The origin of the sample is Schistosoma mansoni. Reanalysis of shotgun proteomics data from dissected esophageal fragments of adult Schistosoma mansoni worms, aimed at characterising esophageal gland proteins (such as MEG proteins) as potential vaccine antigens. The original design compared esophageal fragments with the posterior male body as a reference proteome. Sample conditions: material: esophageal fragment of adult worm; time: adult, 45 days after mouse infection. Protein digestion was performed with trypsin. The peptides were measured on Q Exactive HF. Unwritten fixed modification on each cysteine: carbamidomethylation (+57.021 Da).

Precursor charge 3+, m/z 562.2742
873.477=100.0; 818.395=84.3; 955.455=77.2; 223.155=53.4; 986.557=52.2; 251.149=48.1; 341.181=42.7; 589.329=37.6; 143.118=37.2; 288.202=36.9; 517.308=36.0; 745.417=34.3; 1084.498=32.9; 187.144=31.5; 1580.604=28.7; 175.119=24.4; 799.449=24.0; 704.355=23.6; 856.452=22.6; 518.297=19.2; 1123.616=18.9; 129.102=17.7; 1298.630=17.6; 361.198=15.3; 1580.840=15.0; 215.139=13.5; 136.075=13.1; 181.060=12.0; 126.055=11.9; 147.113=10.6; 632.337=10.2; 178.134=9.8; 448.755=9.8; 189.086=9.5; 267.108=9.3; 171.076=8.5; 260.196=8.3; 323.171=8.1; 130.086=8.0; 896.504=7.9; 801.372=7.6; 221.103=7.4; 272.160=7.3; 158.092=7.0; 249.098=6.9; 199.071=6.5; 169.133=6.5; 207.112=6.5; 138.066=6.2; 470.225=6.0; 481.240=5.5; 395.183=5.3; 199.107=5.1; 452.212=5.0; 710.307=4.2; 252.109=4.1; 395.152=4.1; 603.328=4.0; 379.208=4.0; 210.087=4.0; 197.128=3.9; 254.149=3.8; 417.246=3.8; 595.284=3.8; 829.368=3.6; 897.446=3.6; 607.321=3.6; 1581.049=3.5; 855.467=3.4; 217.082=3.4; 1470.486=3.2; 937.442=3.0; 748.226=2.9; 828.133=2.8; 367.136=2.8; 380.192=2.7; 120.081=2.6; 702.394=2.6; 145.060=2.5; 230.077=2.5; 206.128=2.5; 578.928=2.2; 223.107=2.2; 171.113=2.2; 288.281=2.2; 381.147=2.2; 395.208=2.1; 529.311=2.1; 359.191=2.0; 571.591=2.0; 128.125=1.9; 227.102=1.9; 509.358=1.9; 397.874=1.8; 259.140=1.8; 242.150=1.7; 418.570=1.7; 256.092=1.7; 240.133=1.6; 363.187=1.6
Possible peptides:
1. ESGITLEHNDATELR (99%)
PTMs: none | Formula: C69H113N21O28 | Error: -3.3 ppm | Share of listed intensity explained: 33% | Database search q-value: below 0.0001 | Protein: Putative wd-repeat protein (A0A3Q0KRS2) | Residues: 61-75 | Species: Schistosoma mansoni | Precursor neutral mass: 1683.801 Da | Order taken from the database: E1-S2, G3-I4, T5-L6
Assignments: 175.119 = y1; 288.202 = y2; 417.246 = y3; 518.297 = y4; 589.329 = y5; 704.355 = y6; 818.395 = y7; 955.455 = y8; 1084.498 = y9; 1298.630 = y11; 217.082 = b2; 158.092 = y1-NH3; 801.372 = y7-NH3; 937.442 = y8-H2O; 199.071 = b2-H2O; 256.092 = b3-H2O; 470.225 = b5-H2O; 189.086 = a2; 254.149 = GIT-H2O internal; 272.160 = GIT internal; 359.191 = SGIT internal; 367.136 = HND internal; 380.192 = LEH internal; 481.240 = TLEH internal
Looks chimeric with: HLQLDGALTR [z=2] - 251.149 = b2; 379.208 = b3; 517.308 = y5; 607.321 = b5; 632.337 = y6; 745.417 = y7; 873.477 = y8; 986.557 = y9